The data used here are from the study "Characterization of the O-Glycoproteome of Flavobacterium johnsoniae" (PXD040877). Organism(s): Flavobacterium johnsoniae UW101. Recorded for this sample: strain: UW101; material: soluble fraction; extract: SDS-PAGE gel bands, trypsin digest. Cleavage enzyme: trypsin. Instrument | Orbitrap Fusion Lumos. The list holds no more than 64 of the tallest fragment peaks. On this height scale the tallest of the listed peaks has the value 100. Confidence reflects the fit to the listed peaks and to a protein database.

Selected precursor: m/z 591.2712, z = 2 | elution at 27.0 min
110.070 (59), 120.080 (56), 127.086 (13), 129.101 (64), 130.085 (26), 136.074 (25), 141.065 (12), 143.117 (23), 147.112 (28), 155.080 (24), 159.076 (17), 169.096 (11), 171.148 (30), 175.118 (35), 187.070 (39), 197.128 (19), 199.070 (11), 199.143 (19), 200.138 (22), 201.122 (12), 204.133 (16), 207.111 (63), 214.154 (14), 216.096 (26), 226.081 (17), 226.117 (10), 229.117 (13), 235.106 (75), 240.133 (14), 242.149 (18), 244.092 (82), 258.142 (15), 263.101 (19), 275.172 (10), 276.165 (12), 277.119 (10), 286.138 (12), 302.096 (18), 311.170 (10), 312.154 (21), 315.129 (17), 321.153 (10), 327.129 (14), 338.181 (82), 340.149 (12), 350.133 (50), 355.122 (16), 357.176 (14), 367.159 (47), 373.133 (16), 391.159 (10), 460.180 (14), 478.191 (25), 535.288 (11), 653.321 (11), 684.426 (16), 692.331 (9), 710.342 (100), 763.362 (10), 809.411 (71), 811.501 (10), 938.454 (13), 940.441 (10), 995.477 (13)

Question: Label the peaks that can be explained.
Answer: 175.12 is y1; 338.18 is y2; 653.32 is y5; 710.34 is y6; 809.41 is y7; 938.45 is y8; 995.48 is y9; 187.07 is b2; 244.09 is b3; 373.13 is b4; 321.15 is y2-NH3; 692.33 is y6-H2O; 226.08 is b3-H2O; 355.12 is b4-H2O; 159.08 is a2; 216.10 is a3; 240.13 is internal-GSL-H2O; 258.14 is internal-GSL; 286.14 is internal-GEV; 302.10 is internal-N(deam)GE; 136.07 is imm. Y

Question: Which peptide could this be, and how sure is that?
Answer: AN(deam)GEVGSLDYR (almost certain, 98%)

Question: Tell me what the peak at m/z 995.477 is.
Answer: mz=995.477; ion=y9; description=the last 9 residues (GEVGSLDYR), charge 1+

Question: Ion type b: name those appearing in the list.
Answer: b2, b3 and b4.

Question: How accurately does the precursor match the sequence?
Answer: m/z calculated: 591.2753. Resulting error: -6.9 ppm.